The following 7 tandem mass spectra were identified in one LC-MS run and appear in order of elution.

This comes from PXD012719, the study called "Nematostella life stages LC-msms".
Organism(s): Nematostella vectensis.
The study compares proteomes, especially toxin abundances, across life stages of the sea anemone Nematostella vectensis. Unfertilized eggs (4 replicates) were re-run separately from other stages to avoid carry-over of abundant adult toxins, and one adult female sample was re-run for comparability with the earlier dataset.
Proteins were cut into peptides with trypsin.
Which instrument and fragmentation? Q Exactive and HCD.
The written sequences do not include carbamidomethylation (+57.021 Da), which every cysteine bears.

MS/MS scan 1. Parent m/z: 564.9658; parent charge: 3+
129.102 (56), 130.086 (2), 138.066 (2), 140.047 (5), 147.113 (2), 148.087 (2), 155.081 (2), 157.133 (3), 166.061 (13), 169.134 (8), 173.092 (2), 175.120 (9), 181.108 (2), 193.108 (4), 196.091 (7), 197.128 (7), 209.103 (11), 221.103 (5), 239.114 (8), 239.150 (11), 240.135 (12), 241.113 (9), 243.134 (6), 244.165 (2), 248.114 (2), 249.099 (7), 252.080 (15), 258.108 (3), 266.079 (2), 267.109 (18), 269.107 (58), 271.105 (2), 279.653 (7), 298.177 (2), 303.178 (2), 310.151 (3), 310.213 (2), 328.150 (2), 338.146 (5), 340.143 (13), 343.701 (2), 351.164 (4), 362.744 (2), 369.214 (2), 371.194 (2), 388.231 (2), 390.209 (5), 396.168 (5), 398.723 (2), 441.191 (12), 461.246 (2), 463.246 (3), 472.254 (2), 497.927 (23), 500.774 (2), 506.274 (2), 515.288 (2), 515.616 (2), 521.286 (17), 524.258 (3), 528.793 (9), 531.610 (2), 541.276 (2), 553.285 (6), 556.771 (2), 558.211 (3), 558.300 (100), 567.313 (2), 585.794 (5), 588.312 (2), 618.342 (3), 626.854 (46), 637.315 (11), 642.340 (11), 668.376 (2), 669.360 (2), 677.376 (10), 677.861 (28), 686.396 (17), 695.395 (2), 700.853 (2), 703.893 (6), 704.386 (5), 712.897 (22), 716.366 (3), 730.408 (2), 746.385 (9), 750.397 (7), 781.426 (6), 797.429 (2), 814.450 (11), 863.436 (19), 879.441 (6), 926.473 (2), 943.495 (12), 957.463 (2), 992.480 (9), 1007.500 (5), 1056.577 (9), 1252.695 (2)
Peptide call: MHATPVLEQKPASQR (confidence 99%)
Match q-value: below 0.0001
Peak identities: [(155.081, "AT-H2O internal"), (169.134, "PV-CO internal"), (173.092, "AT internal"), (175.120, "y1"), (181.108, "HA-CO internal"), (197.128, "PV internal"), (209.103, "HA internal"), (221.103, "b4^2"), (241.113, "a2"), (243.134, "LE internal"), (258.108, "EQ internal"), (269.107, "b2"), (279.653, "y5^2"), (298.177, "TPV internal"), (303.178, "y2"), (310.151, "b6-H2O^2"), (310.213, "PVL internal"), (340.143, "b3"), (343.701, "y6^2"), (369.214, "ATPV internal"), (371.194, "LEQ internal"), (390.209, "y3"), (398.723, "y7-H2O^2"), (441.191, "b4"), (461.246, "y4"), (463.246, "y8-H2O^2"), (472.254, "y8^2"), (521.286, "y14^3"), (528.793, "y9^2"), (541.276, "y5-NH3"), (558.300, "y5"), (567.313, "PVLEQ internal"), (618.342, "y11-NH3^2"), (626.854, "y11^2"), (637.315, "b6"), (668.376, "y6-H2O"), (669.360, "y6-NH3"), (677.376, "y12^2"), (686.396, "y6"), (703.893, "y13-H2O^2"), (704.386, "y13-NH3^2"), (712.897, "y13^2"), (750.397, "b7"), (781.426, "y14^2"), (797.429, "y7-NH3"), (814.450, "y7"), (879.441, "b8"), (926.473, "y8-NH3"), (943.495, "y8"), (1007.500, "b9"), (1056.577, "y9"), (1252.695, "y11")]

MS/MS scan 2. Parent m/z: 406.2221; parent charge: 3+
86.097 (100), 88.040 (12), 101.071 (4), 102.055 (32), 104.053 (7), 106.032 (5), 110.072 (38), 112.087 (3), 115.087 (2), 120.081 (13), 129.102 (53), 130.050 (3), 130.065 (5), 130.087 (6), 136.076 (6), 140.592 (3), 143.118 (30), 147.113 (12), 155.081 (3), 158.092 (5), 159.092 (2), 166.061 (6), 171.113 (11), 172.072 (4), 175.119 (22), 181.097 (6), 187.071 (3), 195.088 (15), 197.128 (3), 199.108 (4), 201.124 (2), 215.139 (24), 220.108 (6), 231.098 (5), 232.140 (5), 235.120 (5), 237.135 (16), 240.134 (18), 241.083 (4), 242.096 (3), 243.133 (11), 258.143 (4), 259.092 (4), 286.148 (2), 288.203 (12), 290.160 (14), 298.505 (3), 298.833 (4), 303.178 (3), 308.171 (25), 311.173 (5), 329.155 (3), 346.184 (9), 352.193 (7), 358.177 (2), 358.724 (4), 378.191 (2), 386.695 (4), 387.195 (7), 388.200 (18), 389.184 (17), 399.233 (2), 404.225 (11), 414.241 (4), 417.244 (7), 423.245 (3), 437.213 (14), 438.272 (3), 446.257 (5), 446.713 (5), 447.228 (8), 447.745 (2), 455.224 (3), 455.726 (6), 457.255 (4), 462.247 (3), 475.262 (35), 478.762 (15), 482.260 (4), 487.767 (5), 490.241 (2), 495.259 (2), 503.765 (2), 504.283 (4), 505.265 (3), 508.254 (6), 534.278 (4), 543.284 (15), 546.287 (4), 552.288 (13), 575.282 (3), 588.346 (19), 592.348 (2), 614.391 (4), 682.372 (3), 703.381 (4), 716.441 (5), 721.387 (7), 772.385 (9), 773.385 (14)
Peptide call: LEEEKIATQR (confidence 99%)
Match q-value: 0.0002
Peak identities: [(86.097, "imm(L/I)"), (101.071, "imm(Q)"), (102.055, "imm(E)"), (112.087, "imm(R-NH3)"), (158.092, "y1-NH3"), (175.119, "y1"), (215.139, "a2"), (243.133, "b2"), (286.148, "y2-NH3"), (303.178, "y2"), (358.724, "y6^2"), (387.195, "y3-NH3"), (404.225, "y3"), (414.241, "y7-H2O^2"), (423.245, "y7^2"), (457.255, "y4-H2O"), (475.262, "y4"), (478.762, "y8-H2O^2"), (487.767, "y8^2"), (543.284, "y9-H2O^2"), (552.288, "y9^2"), (588.346, "y5"), (716.441, "y6")]

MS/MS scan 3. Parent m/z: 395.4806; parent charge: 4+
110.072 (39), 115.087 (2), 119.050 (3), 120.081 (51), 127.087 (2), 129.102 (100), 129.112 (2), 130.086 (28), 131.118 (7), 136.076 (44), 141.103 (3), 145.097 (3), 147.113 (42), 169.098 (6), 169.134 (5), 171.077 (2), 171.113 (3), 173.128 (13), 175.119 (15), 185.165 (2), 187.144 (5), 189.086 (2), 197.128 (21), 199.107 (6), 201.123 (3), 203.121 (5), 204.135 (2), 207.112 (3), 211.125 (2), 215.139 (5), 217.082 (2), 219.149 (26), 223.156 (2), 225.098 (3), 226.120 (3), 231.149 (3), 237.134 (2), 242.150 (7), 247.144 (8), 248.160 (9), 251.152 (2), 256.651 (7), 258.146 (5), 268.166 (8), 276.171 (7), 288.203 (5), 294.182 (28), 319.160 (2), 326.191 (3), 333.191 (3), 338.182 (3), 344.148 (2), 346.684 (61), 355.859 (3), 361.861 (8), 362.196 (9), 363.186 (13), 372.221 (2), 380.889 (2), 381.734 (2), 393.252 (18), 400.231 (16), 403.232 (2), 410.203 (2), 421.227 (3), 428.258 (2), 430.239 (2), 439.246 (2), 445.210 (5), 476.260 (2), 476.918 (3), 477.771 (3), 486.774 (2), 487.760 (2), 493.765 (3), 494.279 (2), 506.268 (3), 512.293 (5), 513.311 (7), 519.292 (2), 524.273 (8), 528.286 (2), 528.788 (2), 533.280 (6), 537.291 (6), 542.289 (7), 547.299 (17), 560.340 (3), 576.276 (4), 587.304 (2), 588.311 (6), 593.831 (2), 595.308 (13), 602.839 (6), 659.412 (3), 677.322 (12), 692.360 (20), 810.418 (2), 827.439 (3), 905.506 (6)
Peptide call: VFKGNKPTNSIVFK (confidence 99%)
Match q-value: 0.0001
Peak identities: [(120.081, "imm(F)"), (129.102, "y1-H2O"), (130.086, "y1-NH3"), (147.113, "y1"), (197.128, "y3^2"), (219.149, "a2"), (247.144, "b2"), (276.171, "y2-H2O"), (294.182, "y2"), (333.191, "FKG internal"), (393.252, "y3"), (528.286, "b5-H2O"), (537.291, "b10^2"), (593.831, "b11^2"), (602.839, "y11^2"), (905.506, "y8")]

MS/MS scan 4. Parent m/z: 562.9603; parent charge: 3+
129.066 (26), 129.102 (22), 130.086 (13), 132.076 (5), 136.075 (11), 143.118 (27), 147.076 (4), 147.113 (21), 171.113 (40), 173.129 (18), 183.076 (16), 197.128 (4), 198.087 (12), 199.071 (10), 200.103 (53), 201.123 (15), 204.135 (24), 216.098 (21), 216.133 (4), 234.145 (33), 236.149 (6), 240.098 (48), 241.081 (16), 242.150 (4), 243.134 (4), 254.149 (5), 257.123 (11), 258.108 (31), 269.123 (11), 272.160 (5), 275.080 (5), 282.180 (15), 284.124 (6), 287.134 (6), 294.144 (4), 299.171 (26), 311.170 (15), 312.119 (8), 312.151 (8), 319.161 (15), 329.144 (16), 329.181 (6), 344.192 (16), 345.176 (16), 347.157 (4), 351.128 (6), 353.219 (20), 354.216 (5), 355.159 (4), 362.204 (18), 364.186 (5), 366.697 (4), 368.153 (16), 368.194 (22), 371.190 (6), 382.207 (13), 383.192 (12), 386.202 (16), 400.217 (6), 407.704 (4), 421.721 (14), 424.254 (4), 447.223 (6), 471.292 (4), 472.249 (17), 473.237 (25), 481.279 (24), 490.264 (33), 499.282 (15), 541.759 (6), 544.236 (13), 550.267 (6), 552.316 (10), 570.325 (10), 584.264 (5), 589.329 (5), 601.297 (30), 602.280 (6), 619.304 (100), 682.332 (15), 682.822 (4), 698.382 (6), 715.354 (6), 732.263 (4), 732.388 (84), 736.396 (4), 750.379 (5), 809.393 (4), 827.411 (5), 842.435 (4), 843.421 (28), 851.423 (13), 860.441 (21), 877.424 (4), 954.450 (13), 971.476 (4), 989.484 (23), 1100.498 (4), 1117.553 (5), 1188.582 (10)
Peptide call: VAQSIAQEQIEQQSK (confidence 99%)
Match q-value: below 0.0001
Peak identities: [(129.102, "y1-H2O"), (130.086, "y1-NH3"), (143.118, "a2"), (147.113, "y1"), (171.113, "b2"), (173.129, "SI-CO internal"), (198.087, "QS-H2O internal"), (200.103, "AQ internal"), (201.123, "SI internal"), (216.098, "QS internal"), (216.133, "y2-H2O"), (234.145, "y2"), (240.098, "QE-H2O internal"), (242.150, "QI internal"), (243.134, "IE internal"), (254.149, "SIA-H2O internal"), (257.123, "QQ internal"), (258.108, "QE internal"), (269.123, "AQS-H2O internal"), (272.160, "SIA internal"), (287.134, "AQS internal"), (299.171, "b3"), (311.170, "QSI-H2O internal"), (329.144, "AQE internal"), (329.181, "QSI internal"), (344.192, "y3-H2O"), (345.176, "y3-NH3"), (362.204, "y3"), (366.697, "y6^2"), (368.194, "b4-H2O"), (371.190, "EQI internal"), (386.202, "b4"), (400.217, "AQSI internal"), (421.721, "y7-H2O^2"), (471.292, "a5"), (472.249, "y4-H2O"), (473.237, "y4-NH3"), (481.279, "b5-H2O"), (490.264, "y4"), (499.282, "b5"), (550.267, "y9-H2O^2"), (552.316, "b6-H2O"), (570.325, "b6"), (601.297, "y5-H2O"), (602.280, "y5-NH3"), (619.304, "y5"), (698.382, "b7"), (715.354, "y6-NH3"), (732.388, "y6"), (750.379, "y13-NH3^2"), (842.435, "y7-H2O"), (843.421, "y7-NH3"), (860.441, "y7"), (971.476, "y8-H2O"), (989.484, "y8"), (1117.553, "y9"), (1188.582, "y10")]

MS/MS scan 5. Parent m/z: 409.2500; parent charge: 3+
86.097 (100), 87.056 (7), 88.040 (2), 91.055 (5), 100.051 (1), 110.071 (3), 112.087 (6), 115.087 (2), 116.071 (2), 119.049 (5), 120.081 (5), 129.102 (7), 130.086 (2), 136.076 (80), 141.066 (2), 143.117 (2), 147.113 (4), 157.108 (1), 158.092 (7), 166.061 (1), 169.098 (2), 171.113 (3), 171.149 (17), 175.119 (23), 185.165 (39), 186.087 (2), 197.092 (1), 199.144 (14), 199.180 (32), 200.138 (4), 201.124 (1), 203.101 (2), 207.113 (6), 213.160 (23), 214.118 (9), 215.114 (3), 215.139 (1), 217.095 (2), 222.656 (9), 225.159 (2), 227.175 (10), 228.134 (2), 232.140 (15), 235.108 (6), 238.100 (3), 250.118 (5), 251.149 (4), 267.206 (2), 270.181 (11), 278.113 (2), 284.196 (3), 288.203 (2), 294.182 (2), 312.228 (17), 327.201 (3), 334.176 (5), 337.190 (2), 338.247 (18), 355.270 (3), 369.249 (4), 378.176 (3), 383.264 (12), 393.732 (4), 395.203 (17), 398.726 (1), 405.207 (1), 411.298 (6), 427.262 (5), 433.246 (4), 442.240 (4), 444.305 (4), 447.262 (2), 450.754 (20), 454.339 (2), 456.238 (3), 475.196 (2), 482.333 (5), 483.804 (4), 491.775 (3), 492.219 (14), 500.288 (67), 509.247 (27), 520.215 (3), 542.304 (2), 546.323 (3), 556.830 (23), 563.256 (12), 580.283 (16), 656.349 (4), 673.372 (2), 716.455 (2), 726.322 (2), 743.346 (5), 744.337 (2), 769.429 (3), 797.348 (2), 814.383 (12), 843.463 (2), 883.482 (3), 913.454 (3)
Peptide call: LLVNINDLRR (confidence 99%)
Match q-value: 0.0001
Peak identities: [(86.097, "imm(L/I)"), (87.056, "imm(N)"), (88.040, "imm(D)"), (112.087, "imm(R-NH3)"), (157.108, "y1-H2O"), (158.092, "y1-NH3"), (175.119, "y1"), (199.180, "a2"), (222.656, "y3^2"), (227.175, "b2"), (327.201, "LVN internal"), (337.190, "y5^2"), (393.732, "y6^2"), (442.240, "y7-NH3^2"), (444.305, "y3"), (450.754, "y7^2"), (491.775, "y8-NH3^2"), (500.288, "y8^2"), (542.304, "y4-NH3"), (556.830, "y9^2"), (656.349, "y5-NH3"), (673.372, "y5"), (769.429, "y6-NH3"), (883.482, "y7-NH3")]

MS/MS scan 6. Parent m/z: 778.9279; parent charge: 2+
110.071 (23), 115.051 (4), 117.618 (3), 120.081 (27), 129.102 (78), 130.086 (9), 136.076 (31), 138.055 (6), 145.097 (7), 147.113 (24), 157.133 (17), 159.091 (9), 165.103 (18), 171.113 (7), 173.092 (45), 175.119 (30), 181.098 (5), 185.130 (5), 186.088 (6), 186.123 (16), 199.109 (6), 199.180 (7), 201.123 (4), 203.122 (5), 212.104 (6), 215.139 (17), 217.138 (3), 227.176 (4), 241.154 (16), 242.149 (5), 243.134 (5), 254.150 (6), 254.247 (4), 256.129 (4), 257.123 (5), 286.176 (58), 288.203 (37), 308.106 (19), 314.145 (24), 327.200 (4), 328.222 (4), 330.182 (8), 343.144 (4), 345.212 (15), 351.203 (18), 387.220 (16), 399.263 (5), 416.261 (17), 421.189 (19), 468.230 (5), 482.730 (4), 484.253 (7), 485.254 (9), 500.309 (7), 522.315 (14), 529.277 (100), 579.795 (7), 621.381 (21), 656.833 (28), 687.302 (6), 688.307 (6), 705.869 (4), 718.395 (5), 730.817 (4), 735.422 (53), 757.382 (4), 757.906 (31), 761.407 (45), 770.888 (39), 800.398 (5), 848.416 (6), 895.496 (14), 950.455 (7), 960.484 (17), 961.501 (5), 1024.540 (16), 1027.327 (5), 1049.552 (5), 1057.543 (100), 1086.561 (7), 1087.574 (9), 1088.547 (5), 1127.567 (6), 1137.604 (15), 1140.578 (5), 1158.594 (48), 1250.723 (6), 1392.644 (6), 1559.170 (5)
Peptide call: TALITPPSQVCTLR (confidence 99%)
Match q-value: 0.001
Peak identities: [(145.097, "a2"), (173.092, "b2"), (175.119, "y1"), (286.176, "b3"), (288.203, "y2"), (328.222, "LIT internal"), (399.263, "b4"), (500.309, "b5"), (529.277, "y9^2"), (579.795, "y10^2"), (960.484, "y8"), (1057.543, "y9"), (1140.578, "y10-H2O"), (1158.594, "y10")]

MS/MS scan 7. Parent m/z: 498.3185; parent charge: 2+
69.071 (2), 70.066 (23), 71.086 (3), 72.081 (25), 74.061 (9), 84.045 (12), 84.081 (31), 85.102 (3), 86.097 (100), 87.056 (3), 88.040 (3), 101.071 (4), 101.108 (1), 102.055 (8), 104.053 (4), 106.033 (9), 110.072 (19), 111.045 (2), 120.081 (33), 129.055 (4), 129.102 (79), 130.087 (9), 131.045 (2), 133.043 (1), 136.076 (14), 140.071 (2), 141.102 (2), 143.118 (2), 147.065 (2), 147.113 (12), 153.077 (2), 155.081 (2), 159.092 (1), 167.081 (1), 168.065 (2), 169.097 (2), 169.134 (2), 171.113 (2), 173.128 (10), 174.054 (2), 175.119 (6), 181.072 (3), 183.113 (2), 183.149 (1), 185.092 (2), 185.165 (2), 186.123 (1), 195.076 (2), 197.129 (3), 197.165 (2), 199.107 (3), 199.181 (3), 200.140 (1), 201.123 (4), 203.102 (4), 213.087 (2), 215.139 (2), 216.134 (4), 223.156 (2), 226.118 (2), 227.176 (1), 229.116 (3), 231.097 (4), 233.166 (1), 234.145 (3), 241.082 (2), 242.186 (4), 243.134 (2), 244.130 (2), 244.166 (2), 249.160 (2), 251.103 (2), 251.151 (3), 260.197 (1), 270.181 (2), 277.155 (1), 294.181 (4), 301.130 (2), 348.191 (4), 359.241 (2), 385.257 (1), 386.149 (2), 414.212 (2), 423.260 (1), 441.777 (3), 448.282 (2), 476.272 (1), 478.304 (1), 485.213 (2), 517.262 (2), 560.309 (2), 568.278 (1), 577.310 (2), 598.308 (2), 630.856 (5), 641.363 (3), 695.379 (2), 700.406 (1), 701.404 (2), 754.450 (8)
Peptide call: LKLYALFK (confidence 99%)
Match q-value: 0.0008
Peak identities: [(84.081, "imm(K-NH3)"), (86.097, "imm(L/I)"), (101.108, "imm(K)"), (120.081, "imm(F)"), (129.102, "y1-H2O"), (130.087, "y1-NH3"), (136.076, "imm(Y)"), (147.113, "y1"), (242.186, "b2"), (277.155, "y2-NH3"), (294.181, "y2"), (348.191, "LYA internal"), (441.777, "y7^2"), (478.304, "y4"), (641.363, "y5"), (754.450, "y6")]